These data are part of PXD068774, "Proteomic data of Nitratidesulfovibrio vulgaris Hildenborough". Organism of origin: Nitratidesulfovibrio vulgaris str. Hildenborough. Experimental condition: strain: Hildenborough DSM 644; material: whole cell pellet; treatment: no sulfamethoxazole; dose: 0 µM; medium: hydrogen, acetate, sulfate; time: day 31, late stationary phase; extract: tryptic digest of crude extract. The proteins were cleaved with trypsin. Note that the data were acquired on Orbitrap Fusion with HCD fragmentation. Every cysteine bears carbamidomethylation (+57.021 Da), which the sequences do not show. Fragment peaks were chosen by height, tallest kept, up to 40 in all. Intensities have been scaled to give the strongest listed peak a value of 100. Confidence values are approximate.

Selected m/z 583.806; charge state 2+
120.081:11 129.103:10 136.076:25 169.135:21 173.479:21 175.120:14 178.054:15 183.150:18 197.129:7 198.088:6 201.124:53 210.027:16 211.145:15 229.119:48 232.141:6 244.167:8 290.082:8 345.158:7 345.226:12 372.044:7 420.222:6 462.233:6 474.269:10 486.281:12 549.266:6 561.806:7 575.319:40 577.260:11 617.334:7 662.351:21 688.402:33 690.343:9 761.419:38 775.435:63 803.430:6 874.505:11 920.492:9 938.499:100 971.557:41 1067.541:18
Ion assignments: 175.12 y1 +R, 232.14 y2 +G, 345.23 y3 +L, 474.27 y4 +E, 575.32 y5 +T, 688.40 y6 +L, 775.44 y7 +S, 938.50 y8 +Y, 1067.54 y9 +E, 229.12 b2 +VE, 920.49 y8-H2O, 201.12 a2, 136.08 imm. Y
Likeliest peptide: VEYSLTELGR
Confidence: 99%
Calculated mass: 1165.5979 Da
Explained intensity: 55%
Backbone bonds with an ion: 9 of 9
Protein: Transcriptional regulator, putative (DVU_2423, Q729C8)
Probably co-isolated: PVPIVIESTGR (2+), giving 197.13 b2, 420.22 y4, 549.27 y5, 662.35 y6, 761.42 y7, 874.51 y8, 971.56 y9